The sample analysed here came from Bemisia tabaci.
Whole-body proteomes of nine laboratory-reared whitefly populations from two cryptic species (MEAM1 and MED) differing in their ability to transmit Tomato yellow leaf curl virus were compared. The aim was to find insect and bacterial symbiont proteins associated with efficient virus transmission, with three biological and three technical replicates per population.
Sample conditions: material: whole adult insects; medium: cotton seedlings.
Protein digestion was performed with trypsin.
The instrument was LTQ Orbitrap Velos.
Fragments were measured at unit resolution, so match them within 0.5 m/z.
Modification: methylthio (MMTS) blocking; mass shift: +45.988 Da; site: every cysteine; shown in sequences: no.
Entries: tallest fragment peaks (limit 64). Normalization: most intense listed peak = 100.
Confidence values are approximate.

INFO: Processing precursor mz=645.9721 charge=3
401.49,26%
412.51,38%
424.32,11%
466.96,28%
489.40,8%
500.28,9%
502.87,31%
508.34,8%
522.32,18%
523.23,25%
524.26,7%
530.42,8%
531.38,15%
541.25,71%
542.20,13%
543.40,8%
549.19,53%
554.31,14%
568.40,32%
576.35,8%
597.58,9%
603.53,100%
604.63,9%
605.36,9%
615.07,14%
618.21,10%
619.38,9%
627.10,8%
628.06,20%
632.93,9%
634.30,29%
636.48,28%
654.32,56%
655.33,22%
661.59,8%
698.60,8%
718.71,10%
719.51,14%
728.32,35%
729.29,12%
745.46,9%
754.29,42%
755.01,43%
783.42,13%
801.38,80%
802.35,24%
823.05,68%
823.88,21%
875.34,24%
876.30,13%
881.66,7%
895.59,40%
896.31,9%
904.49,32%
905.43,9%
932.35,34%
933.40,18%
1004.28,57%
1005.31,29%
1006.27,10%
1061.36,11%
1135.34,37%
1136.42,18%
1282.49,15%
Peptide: GAYHADIFEMFLEGAHK, probability 0.99
Theoretical neutral mass: 1934.8985 Da; Mass error: -2.1 ppm; Share of listed intensity explained: 75%; Backbone bonds with an ion: 13 of 16; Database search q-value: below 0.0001; Protein: Sex-regulated protein janus-A (BEMITA_LOCUS9756, A0A9P0CCK9); Organism: Bemisia tabaci; Neutral mass: 1934.894 Da
Matched peaks: [(466.96, "y8++"), (500.28, "b5"), (502.87, "b9++"), (522.32, "y9-H2O++"), (523.23, "y5-H2O"), (531.38, "y9++"), (541.25, "y5"), (542.20, "y5 isotope"), (549.19, "y14+++"), (568.40, "b10++"), (603.53, "y15+++"), (615.07, "b6"), (627.10, "y16+++"), (632.93, "b11-H2O++"), (654.32, "y6"), (655.33, "y6 isotope"), (661.59, "y11++"), (698.60, "b12++"), (718.71, "y12++"), (728.32, "b7"), (729.29, "b7 isotope"), (745.46, "y13-H2O++"), (754.29, "y13++"), (783.42, "y7-H2O"), (801.38, "y7"), (802.35, "y7 isotope"), (823.05, "y14++"), (875.34, "b8"), (876.30, "b8 isotope"), (895.59, "b16++"), (904.49, "y15++"), (932.35, "y8"), (933.40, "y8 isotope"), (1004.28, "b9"), (1005.31, "b9 isotope"), (1061.36, "y9"), (1135.34, "b10"), (1136.42, "b10 isotope"), (1282.49, "b11")]